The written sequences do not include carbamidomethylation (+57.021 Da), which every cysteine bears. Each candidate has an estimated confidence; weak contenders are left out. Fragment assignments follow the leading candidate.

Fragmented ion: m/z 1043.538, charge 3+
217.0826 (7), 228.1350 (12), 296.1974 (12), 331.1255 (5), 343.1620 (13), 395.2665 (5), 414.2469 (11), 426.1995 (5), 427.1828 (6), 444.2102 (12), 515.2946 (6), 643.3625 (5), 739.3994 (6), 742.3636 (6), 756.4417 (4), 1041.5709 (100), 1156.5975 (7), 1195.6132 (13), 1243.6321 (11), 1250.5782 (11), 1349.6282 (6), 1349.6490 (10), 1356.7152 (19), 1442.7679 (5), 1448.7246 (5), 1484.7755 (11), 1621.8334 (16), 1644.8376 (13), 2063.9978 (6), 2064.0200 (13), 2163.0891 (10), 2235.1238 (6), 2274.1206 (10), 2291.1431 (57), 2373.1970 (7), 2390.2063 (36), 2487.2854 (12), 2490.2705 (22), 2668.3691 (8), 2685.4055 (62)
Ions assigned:
414.25  y4
515.29  y5
756.44  y7
1041.57  y10
1156.60  y11
1243.63  y12
1356.72  y13
1484.78  y14
1621.83  y15
2064.02  y19
2163.09  y20
2291.14  y22
2390.21  y23
1195.61  y23^2
2685.41  y26
228.14  b2
343.16  b3
444.21  b4
739.40  b7
1644.84  b16
2274.12  y22-NH3
2668.37  y26-NH3
426.20  b4-H2O
427.18  b4-NH3
217.08  internal-DT
296.20  internal-PVV
331.13  internal-NDT
395.27  internal-PVVV
Sequences that fit:
1. LNDTPVVVGAVAENQHQLSDPSTLQTPAAR, probability 99%
Molecular formula: C133H218N40O47
Bond coverage: 16 of 29
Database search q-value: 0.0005
Source protein: PP2C-family Ser/Thr phosphatase (pstP1, A0ABY3Z268)
Organism: Streptomyces rimosus

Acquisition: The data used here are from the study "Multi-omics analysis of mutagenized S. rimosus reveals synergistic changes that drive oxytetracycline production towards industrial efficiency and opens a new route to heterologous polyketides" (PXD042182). Source organism: Streptomyces rimosus subsp. rimosus. The sample: material: cells. The peptides result from digestion with trypsin. Instrument for these spectra: Q Exactive HF. Note that fragments of known charge are reported as if singly charged.